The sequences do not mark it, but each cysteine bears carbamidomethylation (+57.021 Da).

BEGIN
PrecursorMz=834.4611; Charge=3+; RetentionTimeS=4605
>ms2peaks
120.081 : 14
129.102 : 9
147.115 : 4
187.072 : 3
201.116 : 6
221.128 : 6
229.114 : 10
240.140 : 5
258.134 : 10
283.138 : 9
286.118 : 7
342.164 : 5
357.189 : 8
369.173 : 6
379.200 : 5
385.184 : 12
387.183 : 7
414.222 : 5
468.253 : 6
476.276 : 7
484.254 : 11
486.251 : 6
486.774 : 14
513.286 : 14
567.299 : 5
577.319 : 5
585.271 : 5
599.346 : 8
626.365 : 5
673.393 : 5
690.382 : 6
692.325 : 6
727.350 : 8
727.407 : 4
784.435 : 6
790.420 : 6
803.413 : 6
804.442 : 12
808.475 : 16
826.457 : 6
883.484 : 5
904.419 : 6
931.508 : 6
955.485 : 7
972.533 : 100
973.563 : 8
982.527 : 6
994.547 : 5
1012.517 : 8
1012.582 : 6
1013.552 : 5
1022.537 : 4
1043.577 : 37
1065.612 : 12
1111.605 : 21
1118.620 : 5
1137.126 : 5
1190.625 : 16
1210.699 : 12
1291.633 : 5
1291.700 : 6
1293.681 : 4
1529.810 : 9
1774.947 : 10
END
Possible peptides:
* VETGVLKPGMVVTFAPANLTTEVK	0.99
Calculated monoisotopic mass: 2500.3611 Da
Precursor error: +0.1 ppm
Backbone bonds with an ion: 14 of 23
Fragment matches:
y1: 147.115
y4: 476.276
y5: 577.319
y7: 804.442
y9: 972.533
y9^2: 486.774
y10: 1043.577
y11: 1190.625
y12: 1291.700
y17: 1774.947
y22^2: 1137.126
b2: 229.114
b4: 387.183
b5: 486.251
b6: 599.346
b11: 1111.605
b12: 1210.699
b15: 1529.810
b20^2: 1013.552
y1-H2O: 129.102
y10-H2O^2: 513.286
b4-H2O: 369.173
b5-H2O: 468.253
b10-H2O: 994.547
internal PAN: 283.138
internal PGMVV: 484.254
imm. F: 120.081

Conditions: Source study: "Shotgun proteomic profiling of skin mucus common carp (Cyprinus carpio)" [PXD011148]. This sample is of Cyprinus carpio origin. Mucus solubilized in urea/thiourea/CHAPS lysis buffer, sonicated; 1D SDS-PAGE, silver staining, in-gel trypsin digestion; nano-LC on a 25 cm PepMap C18 column, TripleTOF 5600+ with IDA library runs and SWATH quantification. The sample: material: skin mucus; treatment: Ichthyophthirius multifiliis exposure by cohabitation; time: 9 days post-exposure; group: exposed 9 days. The digestion used trypsin. What were the spectra measured on? TripleTOF 5600.